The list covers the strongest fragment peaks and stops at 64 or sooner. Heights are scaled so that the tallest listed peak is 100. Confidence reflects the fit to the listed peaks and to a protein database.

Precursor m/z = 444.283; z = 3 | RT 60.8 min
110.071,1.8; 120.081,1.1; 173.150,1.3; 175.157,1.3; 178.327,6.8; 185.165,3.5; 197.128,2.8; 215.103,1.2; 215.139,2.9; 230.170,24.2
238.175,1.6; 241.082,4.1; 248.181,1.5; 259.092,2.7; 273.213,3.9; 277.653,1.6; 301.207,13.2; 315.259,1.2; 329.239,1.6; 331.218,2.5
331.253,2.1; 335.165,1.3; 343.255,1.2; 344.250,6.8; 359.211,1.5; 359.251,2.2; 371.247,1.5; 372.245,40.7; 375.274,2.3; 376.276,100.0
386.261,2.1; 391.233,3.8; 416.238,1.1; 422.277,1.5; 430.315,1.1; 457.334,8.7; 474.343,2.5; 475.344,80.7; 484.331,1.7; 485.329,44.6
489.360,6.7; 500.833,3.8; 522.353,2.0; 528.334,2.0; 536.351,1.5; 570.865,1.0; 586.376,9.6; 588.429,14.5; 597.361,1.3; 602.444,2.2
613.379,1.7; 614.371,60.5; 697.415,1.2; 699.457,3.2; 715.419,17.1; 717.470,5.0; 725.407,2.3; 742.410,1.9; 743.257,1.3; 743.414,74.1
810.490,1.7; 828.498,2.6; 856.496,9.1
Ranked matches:
- [TMT6plex]-AALEELVK[TMT6plex] [0.99]
Modifications: a TMT 6/10/11-plex tag on the N-terminus and a TMT 6/10/11-plex tag on K8; Matched intensity: 87%; Backbone bonds with an ion: 7 of 7; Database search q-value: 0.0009; Protein: Histidine--tRNA ligase, cytoplasmic (HARS1, P12081); Protein positions: 5-12; Species: Homo sapiens; Neutral mass: 1329.827 Da
Peak identities:
| m/z | ion |
|---|---|
| 376.276 | y_1 |
| 475.344 | y_2 |
| 743.414 | b_5 |
| 614.371 | b_4 |
| 485.329 | b_3 |
| 372.245 | b_2 |
| 230.170 | intact tag |
| 715.419 | a_5 |
| 588.429 | y_3 |
| 301.207 | b_1 |
| 586.376 | a_4 |
| 856.496 | b_6 |
| 457.334 | a_3 |
| 344.250 | a_2 |
| 717.470 | y_4 |
| 241.082 | int(EE-H2O) |
| 273.213 | a_1 |
| 699.457 | y_4-H2O |
| 259.092 | int(EE) |
| 828.498 | y_5-H2O |
| 725.407 | b_5-H2O |
| 359.251 | y_1-NH3 |
| 238.175 | y_2 2+ |

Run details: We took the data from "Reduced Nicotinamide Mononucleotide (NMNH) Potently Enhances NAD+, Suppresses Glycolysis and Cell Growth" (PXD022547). Organism of origin: Homo sapiens. Conditions of this sample: material: cultured cells. Peptides were produced with trypsin as the protease. Spectra were acquired by HCD fragmentation; the instrument was Orbitrap Fusion Lumos.